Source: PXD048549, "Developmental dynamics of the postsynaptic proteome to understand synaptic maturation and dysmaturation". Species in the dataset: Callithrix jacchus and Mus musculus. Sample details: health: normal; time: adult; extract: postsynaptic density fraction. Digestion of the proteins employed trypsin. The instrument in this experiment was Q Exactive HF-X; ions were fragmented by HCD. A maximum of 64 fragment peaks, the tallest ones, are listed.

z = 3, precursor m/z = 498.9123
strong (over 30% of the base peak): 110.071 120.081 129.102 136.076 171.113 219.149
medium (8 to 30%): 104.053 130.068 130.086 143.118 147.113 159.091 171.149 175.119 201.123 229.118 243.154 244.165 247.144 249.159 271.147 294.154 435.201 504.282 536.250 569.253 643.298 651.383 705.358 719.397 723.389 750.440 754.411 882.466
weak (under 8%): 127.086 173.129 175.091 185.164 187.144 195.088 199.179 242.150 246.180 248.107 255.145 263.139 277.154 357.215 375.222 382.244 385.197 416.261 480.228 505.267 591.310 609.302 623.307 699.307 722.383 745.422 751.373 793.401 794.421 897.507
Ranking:
1. HGVWYFNSPYPK: 98%
PTMs: none; Chemical formula: C74H95N17O17; Calculated monoisotopic mass: 1493.7092 Da; Precursor mass error: +3.9 ppm; Intensity explained: 40%; Backbone bonds with an ion: 9 of 11
Peak assignments:
  110.071 imm(H)
  120.081 imm(F)
  129.102 y1-H2O
  130.086 y1-NH3
  136.076 imm(Y)
  147.113 y1
  159.091 imm(W)
  195.088 b2
  244.165 y2
  294.154 b3
  480.228 b4
  504.282 y4
  591.310 y5
  643.298 b5
  705.358 y6